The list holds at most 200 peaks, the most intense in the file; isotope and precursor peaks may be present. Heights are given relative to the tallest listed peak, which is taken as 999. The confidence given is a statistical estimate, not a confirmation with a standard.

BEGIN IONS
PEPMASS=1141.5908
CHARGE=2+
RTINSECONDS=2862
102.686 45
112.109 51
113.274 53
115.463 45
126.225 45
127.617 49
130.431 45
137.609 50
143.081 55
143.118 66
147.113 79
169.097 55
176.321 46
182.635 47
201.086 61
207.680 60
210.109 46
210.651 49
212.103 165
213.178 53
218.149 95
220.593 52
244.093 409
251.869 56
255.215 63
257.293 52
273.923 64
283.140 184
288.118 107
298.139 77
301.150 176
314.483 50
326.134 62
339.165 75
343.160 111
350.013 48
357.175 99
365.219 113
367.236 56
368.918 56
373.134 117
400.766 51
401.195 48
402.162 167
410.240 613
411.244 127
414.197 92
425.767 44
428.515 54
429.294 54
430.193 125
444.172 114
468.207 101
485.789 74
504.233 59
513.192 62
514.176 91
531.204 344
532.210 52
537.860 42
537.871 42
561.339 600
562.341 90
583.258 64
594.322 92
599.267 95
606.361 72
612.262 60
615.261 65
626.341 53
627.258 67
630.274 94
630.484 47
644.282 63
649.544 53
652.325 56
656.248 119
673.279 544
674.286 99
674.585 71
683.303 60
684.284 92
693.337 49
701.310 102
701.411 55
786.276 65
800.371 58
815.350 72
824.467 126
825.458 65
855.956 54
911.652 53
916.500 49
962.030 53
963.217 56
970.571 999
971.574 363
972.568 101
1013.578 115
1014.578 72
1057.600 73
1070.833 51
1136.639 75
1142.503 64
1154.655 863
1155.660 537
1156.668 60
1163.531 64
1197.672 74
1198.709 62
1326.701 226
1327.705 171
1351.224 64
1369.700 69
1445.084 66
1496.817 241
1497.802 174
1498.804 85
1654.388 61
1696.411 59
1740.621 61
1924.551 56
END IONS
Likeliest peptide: [+43.0058]-VSAENEIGIGDPSPPSKPVFAK
Probability: 99%
Modifications: carbamylation on the N-terminus
Monoisotopic mass: 2281.1590 Da
Explained intensity: 60%
Backbone bonds with an ion: 13 of 21
Species: Homo sapiens
Neutral mass: 2281.167 Da
Stretches of unproven order: S2-A3, N5-E6, G8-I9, G10-D11, P14-K17, P18-V19
Ion assignments: y(1) 147.113; y(2) 218.149; y(3) 365.219; y(5) 561.339; y(9) 970.571; y(10) 1057.600; y(11) 1154.655; y(13) 1326.701; y(15) 1496.817; b(1) 143.081; b(3) 301.150; b(4) 430.193; b(6) 673.279; y(11)-H2O 1136.639; y(12)-H2O²⁺ 626.341; b(2)-H2O 212.103; b(3)-H2O 283.140; b(6)-NH3 656.248; int(AE) 201.086; int(EN) 244.093; int(SAE) 288.118; int(NEI-H2O) 339.165; int(GIGD) 343.160; int(NEI) 357.175; int(ENE) 373.134; int(SAEN) 402.162; int(PPSK) 410.240; int(NEIG) 414.197; int(AENE) 444.172; int(PSPPSK) 594.322; int(PPSKPV) 606.361; int(PPSK) 13C 411.244; y(5) 13C 562.341; b(6) 13C 674.286; y(9) 13C 971.574; y(11) 13C 1155.660; y(11) 13C2 1156.668; y(13) 13C 1327.705

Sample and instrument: Sample source (organism): Homo sapiens. Experimental condition: clinical group: histologically normal; time: adult; material: heart; extract: basic reversed-phase peptide fractionation; method: basic reversed-phase fractionation, LTQ Orbitrap Velos; fraction: 03. Protease for the digest: trypsin. The data were collected using HCD fragmentation.